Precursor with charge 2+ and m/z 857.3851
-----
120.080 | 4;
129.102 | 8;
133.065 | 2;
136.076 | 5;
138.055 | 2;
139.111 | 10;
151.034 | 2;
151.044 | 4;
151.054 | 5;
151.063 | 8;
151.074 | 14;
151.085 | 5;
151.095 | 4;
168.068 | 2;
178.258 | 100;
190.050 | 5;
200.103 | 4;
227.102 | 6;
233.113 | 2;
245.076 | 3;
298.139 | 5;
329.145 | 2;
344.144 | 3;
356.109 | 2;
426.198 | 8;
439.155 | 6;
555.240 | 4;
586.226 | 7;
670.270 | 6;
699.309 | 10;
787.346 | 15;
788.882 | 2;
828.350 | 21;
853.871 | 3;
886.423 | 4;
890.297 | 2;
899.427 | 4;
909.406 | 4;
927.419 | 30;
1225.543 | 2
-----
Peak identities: 927.419: b8, 828.350: b7, 787.346: y7, 699.309: b6, 426.198: internal PEAQ, 586.226: b5, 670.270: internal PEAQED, 439.155: b4, 298.139: internal PEA, 555.240: internal PEAQE, 120.080: imm. F, 909.406: b8-H2O, 899.427: a8, 344.144: y3-H2O, 329.145: internal EAQ, 233.113: y2
Proposed peptide: GDHEFLEVPEAQEDV
Reliability: 0.90
Modifications: none; Elemental formula: C74H108N18O29; Theoretical neutral mass: 1712.7530 Da; Cleavages seen: 6 of 14; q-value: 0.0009; Protein: Alpha-1B-glycoprotein (A1BG, P04217); Position in protein: 154-168; Organism: Homo sapiens; Neutral mass: 1712.756 Da

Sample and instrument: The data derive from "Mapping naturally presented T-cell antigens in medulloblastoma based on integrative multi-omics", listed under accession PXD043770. This one is from Homo sapiens. Recorded for this sample: material: brain tumor tissue; clinical group: medulloblastoma; extract: HLA class II immunoprecipitation (Tü39 and L243). Digestion protocol: none (no protease). Precursors were fragmented using HCD; instrument: Orbitrap Fusion Lumos.